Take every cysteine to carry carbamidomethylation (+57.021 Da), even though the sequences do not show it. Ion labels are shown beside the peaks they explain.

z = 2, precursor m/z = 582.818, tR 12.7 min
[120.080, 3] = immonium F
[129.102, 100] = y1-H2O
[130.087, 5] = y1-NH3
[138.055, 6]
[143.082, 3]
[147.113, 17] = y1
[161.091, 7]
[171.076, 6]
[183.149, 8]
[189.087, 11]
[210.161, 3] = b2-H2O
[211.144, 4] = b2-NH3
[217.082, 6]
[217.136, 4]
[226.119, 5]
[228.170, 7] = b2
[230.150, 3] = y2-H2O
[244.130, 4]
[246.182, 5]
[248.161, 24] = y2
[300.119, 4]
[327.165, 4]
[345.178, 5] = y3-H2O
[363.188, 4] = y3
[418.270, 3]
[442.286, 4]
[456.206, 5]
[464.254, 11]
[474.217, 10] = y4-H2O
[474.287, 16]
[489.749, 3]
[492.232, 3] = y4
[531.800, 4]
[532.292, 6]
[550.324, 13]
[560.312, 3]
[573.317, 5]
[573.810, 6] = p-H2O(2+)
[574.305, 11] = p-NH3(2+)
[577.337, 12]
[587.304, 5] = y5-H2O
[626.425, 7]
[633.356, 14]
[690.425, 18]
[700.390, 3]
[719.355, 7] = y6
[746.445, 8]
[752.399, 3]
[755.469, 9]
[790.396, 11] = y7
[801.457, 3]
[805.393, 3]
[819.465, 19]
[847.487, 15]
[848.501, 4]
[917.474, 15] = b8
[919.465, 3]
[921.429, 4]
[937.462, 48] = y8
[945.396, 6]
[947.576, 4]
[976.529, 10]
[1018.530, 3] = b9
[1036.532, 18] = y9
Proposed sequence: KVFANLEDTK
ID confidence: 0.99
Other candidates: none in contention
Mods: none | Elemental formula: C52H85N13O17 | Calculated mass: 1163.6186 Da | Bonds covered: 8 of 9 | Protein match: Microsomal glutathione S-transferase 1.1 (LOC118301297, A0A8D3BC97) | Location: 101-110 | Organism: Scophthalmus maximus
Further peaks fit a co-eluting peptide: TDKELIAM(+15.99)VK, charge 2, m/z 582.32; its peaks: b2 at 217.082 | y2 at 246.182 | y4 at 464.254 | y5 at 577.337 | y6 at 690.425 | b6 at 700.390 | y7 at 819.465

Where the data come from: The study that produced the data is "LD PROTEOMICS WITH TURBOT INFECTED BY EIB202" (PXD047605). Derived from Scophthalmus maximus. The sample: material: liver lipid droplets; time: 48 hours post-injection; treatment: PBS injection (control). Proteolysis was carried out with trypsin. The measurements used Q Exactive HF as the mass spectrometer and HCD for fragmentation.